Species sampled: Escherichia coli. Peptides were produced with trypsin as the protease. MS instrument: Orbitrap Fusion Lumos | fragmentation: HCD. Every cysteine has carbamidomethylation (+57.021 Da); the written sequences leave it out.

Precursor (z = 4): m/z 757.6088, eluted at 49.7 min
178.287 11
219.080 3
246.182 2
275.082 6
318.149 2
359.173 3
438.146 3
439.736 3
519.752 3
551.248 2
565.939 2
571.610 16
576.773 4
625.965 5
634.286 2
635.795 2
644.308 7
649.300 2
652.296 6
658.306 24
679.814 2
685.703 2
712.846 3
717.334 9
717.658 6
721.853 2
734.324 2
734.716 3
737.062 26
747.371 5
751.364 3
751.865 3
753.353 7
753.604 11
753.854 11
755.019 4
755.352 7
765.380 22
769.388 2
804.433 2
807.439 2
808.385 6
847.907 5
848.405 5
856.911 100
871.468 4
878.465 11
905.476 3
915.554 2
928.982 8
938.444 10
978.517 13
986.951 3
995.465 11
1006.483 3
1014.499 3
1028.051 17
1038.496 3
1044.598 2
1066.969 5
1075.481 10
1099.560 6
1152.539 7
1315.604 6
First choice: SGKYDTIICNYPNGDMVGHTGVMEAAVK
How sure: 90%
Modified residues: only the fixed ones
Calculated mass: 3026.3936 Da
Share of listed intensity explained: 70%
Measured neutral mass: 3026.406 Da
Order taken from the database: S1-D5, G14-V17, G18-H19, G21-A26, V27-K28
Peak identities: 246.182 = y(2); 275.082 = internal CN; 438.146 = internal CNY; 439.736 = b(8)++; 519.752 = b(9)++; 551.248 = b(5); 571.610 = y(17)+++; 576.773 = b(10)++; 625.965 = y(18)+++; 634.286 = b(6)-H2O; 649.300 = b(11)-H2O++; 652.296 = b(6); 658.306 = b(11)++; 747.371 = b(7)-H2O; 751.364 = y(15)++; 751.865 = y(15)++ isotope; 753.353 = precursor-NH3++++; 753.604 = precursor-NH3++++ isotope; 753.854 = precursor-NH3++++ 2nd isotope; 755.019 = y(21)+++; 755.352 = y(21)+++ isotope; 765.380 = b(7); 804.433 = y(8); 808.385 = y(16)++; 847.907 = y(17)-H2O++; 848.405 = y(17)-NH3++; 856.911 = y(17)++; 878.465 = b(8); 905.476 = y(9); 938.444 = y(18)++; 986.951 = y(19)-NH3++; 995.465 = y(19)++; 1038.496 = b(9); 1066.969 = y(20)-NH3++; 1075.481 = y(20)++; 1099.560 = y(11); 1152.539 = b(10); 1315.604 = b(11)